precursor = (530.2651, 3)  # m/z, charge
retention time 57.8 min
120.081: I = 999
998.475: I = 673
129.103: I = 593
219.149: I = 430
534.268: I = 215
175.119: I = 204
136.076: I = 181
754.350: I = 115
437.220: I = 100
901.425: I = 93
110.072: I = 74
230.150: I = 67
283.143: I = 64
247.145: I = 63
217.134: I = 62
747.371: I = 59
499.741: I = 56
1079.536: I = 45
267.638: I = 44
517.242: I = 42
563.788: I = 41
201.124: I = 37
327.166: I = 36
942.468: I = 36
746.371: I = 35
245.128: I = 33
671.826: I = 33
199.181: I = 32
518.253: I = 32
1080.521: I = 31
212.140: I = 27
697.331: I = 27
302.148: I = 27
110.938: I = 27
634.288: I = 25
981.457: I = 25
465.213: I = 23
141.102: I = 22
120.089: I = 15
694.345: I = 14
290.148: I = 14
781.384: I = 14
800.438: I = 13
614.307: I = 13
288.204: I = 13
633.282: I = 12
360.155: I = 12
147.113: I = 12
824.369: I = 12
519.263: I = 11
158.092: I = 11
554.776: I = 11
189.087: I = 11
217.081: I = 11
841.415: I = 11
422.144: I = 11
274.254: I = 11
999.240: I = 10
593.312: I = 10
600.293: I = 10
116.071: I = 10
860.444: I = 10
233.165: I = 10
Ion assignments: 120.08 [immonium F] | 998.48 [y8] | 219.15 [a2] | 534.27 [y4] | 175.12 [y1] | 136.08 [immonium Y] | 754.35 [y6] | 437.22 [y3] | 901.43 [y7] | 230.15 [int. TK] | 247.15 [b2] | 217.13 [int. PF-28] | 499.74 [y8^2+] | 267.64 [y4^2+] | 517.24 [y4-17] | 563.79 [y9^2+] | 245.13 [int. PF] | 671.83 [y11^2+] | 212.14 [int. TK-18] | 697.33 [y5] | 302.15 [int. PFG] | 981.46 [y8-17] | 465.21 [int. PFGY] | 290.15 [y2] | 614.31 [y10^2+] | 360.16 [int. PFD] | 519.26 [b9-18^2+] | 158.09 [y1-17] | 189.09 [int. DT-28] | 217.08 [int. DT]
Best candidate: FVDTKPFGYPFDR (very strong)
Modified residues: none | Intensity explained: 73% | Cleavages seen: 11 of 12 | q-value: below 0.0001 | Measured neutral mass: 1587.773 Da | Order not fixed by the main ion series: F1-V2

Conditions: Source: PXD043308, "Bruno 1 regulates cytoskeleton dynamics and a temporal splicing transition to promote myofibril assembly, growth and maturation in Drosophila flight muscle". Sample: Drosophila melanogaster. Experimental condition: material: flight muscle. Proteolysis: trypsin. The spectra come from Q Exactive HF, and fragmentation was by HCD.